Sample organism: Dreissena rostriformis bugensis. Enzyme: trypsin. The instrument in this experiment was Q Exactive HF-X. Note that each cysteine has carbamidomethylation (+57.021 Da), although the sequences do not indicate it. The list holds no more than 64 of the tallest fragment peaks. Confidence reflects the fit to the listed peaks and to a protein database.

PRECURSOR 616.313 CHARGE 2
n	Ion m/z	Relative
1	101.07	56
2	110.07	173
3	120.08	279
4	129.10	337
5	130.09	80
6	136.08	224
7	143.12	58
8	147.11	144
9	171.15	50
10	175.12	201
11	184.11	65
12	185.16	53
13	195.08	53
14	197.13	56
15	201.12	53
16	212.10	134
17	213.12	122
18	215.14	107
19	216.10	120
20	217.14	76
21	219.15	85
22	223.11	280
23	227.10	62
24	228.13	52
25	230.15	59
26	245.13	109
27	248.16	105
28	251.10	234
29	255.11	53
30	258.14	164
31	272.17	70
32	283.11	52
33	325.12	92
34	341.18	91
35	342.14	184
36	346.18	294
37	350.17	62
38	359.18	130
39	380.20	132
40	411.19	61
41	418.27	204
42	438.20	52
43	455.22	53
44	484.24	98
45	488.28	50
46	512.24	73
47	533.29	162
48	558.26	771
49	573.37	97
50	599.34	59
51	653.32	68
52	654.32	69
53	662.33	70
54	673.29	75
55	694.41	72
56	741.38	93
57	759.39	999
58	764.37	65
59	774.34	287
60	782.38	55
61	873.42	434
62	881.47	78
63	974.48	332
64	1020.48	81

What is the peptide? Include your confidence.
{"SGITNPEDGLTK": "near certain, 99%"}

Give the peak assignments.
y1-18 129.10
y1-17 130.09
y1 147.11
a3 230.15
y2 248.16
b3 258.14
b4-18 341.18
y7(2+) 380.20
y4 418.27
b5-18 455.22
internal-PEDGL 512.24
y5 533.29
y6 662.33
y7-18 741.38
y7 759.39
y9 974.48

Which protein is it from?
SH3 domain-containing protein (DPMN_053680, A0A9D4HP23, Dreissena polymorpha), residues 70 to 81.

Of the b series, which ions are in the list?
b3.

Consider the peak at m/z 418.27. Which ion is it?
The peak at m/z 418.27 is the ion y4, which here means the last 4 residues (GLTK), charge 1+.